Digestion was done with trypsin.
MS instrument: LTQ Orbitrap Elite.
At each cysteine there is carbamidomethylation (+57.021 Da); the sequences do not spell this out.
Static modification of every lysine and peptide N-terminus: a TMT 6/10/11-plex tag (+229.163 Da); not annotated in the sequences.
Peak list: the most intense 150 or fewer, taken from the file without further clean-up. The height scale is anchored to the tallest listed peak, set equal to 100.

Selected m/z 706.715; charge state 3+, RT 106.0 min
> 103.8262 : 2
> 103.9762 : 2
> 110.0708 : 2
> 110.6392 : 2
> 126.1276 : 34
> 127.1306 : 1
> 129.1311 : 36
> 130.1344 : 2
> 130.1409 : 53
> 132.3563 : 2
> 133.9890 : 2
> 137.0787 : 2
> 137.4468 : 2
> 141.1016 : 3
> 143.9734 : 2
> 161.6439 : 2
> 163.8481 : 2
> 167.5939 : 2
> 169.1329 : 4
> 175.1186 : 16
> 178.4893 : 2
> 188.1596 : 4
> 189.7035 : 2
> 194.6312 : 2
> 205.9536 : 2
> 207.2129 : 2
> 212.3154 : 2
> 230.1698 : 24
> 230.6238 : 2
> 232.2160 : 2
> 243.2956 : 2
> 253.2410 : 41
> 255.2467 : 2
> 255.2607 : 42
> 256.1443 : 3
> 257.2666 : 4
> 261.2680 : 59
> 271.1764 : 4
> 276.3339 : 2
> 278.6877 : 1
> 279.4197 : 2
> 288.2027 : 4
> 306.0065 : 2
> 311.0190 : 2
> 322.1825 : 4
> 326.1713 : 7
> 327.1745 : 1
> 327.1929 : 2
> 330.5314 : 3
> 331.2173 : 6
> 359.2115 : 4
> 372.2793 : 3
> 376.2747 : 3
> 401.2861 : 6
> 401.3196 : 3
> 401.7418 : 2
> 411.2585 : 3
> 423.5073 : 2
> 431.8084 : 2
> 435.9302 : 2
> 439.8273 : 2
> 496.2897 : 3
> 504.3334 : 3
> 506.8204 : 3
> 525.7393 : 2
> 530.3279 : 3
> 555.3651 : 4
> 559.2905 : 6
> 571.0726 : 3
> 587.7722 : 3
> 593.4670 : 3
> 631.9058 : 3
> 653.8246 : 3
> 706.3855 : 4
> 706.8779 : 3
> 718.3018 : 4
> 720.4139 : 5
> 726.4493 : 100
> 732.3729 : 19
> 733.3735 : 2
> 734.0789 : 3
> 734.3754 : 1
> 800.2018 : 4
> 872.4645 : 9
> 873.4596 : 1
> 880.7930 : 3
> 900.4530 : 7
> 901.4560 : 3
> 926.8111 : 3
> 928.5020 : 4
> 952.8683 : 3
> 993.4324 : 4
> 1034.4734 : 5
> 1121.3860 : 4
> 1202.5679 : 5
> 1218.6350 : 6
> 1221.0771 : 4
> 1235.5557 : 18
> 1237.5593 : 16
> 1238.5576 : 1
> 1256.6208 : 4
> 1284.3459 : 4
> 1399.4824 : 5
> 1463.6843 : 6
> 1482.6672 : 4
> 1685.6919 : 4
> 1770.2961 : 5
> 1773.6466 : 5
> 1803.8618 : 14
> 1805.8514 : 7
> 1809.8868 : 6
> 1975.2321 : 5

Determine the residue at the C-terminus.
R, arginine.

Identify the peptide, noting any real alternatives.
#1 EAEKNCSDPVELLR, confident

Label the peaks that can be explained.
726.4493 -> y6, 130.1409 -> reporter, 129.1311 -> reporter, 126.1276 -> reporter, 230.1698 -> whole tag, 175.1186 -> y1, 326.1713 -> int PVE, 331.2173 -> a1, 559.2905 -> b3, 401.2861 -> y3, 359.2115 -> b1, 928.5020 -> y8, 288.2027 -> y2, 271.1764 -> y2-NH3, 530.3279 -> y4, 130.1344 -> reporter, 327.1745 -> int PVE+i, 127.1306 -> reporter